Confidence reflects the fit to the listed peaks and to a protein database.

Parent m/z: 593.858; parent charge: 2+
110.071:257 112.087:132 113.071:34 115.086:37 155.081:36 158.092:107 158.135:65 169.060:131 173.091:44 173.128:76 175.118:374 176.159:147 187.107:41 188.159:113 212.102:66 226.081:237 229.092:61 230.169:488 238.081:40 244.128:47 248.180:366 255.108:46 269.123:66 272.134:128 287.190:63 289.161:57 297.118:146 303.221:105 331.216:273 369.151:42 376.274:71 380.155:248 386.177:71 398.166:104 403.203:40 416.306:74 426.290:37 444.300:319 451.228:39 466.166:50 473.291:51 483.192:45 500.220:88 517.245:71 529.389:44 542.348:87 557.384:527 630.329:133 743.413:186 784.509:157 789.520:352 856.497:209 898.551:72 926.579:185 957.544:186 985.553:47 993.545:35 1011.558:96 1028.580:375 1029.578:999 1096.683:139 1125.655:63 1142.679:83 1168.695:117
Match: [TMT6plex]-TILLNNNR
Match probability: 99%
Share of listed intensity explained: 40%
Cleavages seen: 7 of 7
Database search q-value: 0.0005
Neutral mass: 1185.701 Da
Order not shown by the fragments: none
Identified fragments:
110.071 257 unknown
112.087 132 imm R-NH3
113.071 34 unknown
115.086 37 unknown
155.081 36 unknown
158.092 107 y1-NH3+
158.135 65 unknown
169.060 131 unknown
173.091 44 unknown
173.128 76 unknown
175.118 374 y1+
176.159 147 unknown
187.107 41 unknown
188.159 113 unknown
212.102 66 unknown
226.081 237 unknown
229.092 61 unknown
230.169 488 whole tag
238.081 40 unknown
244.128 47 unknown
248.180 366 unknown
255.108 46 unknown
269.123 66 unknown
272.134 128 y2-NH3+
287.190 63 unknown
289.161 57 y2+
297.118 146 unknown
303.221 105 a1+
331.216 273 b1+
369.151 42 unknown
376.274 71 unknown
380.155 248 unknown
386.177 71 y3-NH3+
398.166 104 unknown
403.203 40 y3+
416.306 74 a2+
426.290 37 b2-H2O+
444.300 319 b2+
451.228 39 unknown
466.166 50 unknown
473.291 51 unknown
483.192 45 unknown
500.220 88 y4-NH3+
517.245 71 y4+
529.389 44 a3+
542.348 87 unknown
557.384 527 b3+
630.329 133 y5+
743.413 186 y6+
784.509 157 b5+
789.520 352 unknown
856.497 209 y7+
898.551 72 b6+
926.579 185 unknown
957.544 186 unknown
985.553 47 unknown
993.545 35 unknown
1011.558 96 unknown
1028.580 375 unknown
1029.578 999 unknown
1096.683 139 unknown
1125.655 63 unknown
1142.679 83 unknown
1168.695 117 unknown

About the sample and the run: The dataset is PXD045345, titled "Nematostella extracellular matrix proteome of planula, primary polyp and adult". organism=Nematostella vectensis. Mesoglea decellularized with N-lauryl-sarcosinate and water washes; proteins solubilized in 1 M DTT at 90 °C, TCA precipitated, SP3 trypsin digestion, TMT10plex labelling pooled as TMT9plex, offline high pH RP fractionation, LC-MS/MS on Q Exactive. The sample: material: decellularized mesoglea (extracellular matrix). enzyme=trypsin. Note that the instrument was Q Exactive.